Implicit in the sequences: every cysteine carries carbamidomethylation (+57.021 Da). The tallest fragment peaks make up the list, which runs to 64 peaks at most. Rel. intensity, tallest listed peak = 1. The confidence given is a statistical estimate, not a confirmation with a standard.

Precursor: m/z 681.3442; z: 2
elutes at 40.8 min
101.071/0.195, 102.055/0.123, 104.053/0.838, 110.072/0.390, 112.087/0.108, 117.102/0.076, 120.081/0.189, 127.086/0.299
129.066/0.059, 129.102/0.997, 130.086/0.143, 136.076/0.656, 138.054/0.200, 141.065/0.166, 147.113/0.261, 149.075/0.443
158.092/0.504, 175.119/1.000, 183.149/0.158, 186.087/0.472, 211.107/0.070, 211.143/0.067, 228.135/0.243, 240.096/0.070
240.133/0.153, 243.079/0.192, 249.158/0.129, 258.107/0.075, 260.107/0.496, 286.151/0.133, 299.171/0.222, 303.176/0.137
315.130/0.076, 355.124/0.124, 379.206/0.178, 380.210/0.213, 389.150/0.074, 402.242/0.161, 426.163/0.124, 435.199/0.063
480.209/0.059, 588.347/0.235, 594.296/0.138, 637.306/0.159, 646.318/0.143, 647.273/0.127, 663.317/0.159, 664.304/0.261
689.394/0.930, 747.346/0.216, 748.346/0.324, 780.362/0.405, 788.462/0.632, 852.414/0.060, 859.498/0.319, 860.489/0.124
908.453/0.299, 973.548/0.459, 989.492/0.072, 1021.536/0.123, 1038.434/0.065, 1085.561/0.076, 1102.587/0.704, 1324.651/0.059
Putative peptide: MQENAVTSVVQR
How sure: 99%
Runners-up: none
Modifications: none | Calculated monoisotopic mass: 1360.6769 Da | Error: -2.2 ppm | Matched intensity: 50%
Marked peaks: 175.119 = y1, 689.394 = y6, 104.053 = imm. M, 1102.587 = y10, 788.462 = y7, 158.092 = y1-17, 260.107 = b2, 186.087 = int(NA), 973.548 = y9, 859.498 = y8, 228.135 = int(VQ), 588.347 = y5, 101.071 = imm. Q, 243.079 = b2-17, 402.242 = y3, 303.176 = y2, 286.151 = y2-17, 102.055 = imm. E, 112.087 = imm. R-17, 1085.561 = y10-17, 315.130 = int(ENA), 258.107 = int(QE), 389.150 = b3, 240.096 = int(QE-18)

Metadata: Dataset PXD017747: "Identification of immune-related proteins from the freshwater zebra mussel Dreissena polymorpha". Material from Dreissena polymorpha was analysed. Peptides were generated by digestion with trypsin. Acquired on Q Exactive HF.